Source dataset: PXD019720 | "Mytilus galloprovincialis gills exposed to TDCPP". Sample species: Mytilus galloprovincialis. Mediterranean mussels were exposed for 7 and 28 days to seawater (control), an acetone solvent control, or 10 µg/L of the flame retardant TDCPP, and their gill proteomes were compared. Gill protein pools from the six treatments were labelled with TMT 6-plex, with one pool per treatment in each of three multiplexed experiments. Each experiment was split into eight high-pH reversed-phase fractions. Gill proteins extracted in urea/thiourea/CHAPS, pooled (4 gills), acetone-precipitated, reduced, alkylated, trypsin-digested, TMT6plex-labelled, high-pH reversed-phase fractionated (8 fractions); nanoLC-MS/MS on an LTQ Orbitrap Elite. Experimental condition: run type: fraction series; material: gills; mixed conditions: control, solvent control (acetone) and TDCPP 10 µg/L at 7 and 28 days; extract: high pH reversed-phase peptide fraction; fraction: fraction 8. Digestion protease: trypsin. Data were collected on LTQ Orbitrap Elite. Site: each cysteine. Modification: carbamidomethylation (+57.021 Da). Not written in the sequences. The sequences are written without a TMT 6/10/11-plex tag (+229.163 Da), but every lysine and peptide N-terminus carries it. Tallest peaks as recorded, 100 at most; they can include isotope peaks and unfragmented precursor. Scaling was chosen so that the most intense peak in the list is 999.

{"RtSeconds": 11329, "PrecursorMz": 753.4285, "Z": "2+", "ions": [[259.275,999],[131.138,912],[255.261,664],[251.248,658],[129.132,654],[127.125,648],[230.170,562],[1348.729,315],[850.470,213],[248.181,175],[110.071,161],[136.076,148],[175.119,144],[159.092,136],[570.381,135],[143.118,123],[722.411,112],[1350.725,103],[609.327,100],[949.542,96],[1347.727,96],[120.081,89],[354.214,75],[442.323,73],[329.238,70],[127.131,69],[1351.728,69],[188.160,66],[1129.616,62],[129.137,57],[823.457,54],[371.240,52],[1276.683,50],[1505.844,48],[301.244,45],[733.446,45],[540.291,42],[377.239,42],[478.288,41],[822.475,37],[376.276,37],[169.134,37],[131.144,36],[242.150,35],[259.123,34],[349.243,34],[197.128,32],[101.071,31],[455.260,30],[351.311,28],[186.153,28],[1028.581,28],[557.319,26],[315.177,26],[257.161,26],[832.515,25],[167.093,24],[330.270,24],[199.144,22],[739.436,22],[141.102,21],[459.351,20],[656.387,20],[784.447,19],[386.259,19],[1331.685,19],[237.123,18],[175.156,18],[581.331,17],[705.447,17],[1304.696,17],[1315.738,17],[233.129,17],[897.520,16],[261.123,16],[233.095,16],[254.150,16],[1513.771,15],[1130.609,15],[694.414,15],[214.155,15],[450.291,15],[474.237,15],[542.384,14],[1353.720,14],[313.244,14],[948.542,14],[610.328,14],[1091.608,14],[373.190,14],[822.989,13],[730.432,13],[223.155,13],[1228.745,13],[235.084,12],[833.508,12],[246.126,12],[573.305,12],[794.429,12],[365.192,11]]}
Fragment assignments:
  101.071 Imm-Q
  120.081 Imm-F
  127.125 reporter ion
  127.131 reporter ion
  129.132 reporter ion
  129.137 reporter ion
  131.138 reporter ion
  131.144 reporter ion
  159.092 Imm-W
  175.119 y1
  230.170 cleaved tag
  257.161 y2-NH3
  349.243 a1
  354.214 y3-NH3
  371.240 y3
  373.190 int(MLQ)
  377.239 b1
  450.291 a2
  474.237 int(TMLQ)
  478.288 b2
  540.291 y4-NH3
  557.319 y4
  581.331 a3
  609.327 b3
  610.328 b3 isotope
  656.387 y5
  694.414 a4
  722.411 b4
  784.447 y6
  822.475 a5
  850.470 b5
  949.542 b6
  1028.581 y8
  1129.616 y9
  1505.844 p
Call: FTMLQVWPVR
Estimated probability: 0.99
Molecular formula: C69[13C]4H113N16[15N]O15S | Mass error: -0.2 ppm | Intensity explained: 48% | Backbone bonds with an ion: 8 of 9 | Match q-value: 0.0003 | Order not fixed by the main ion series: P8-V9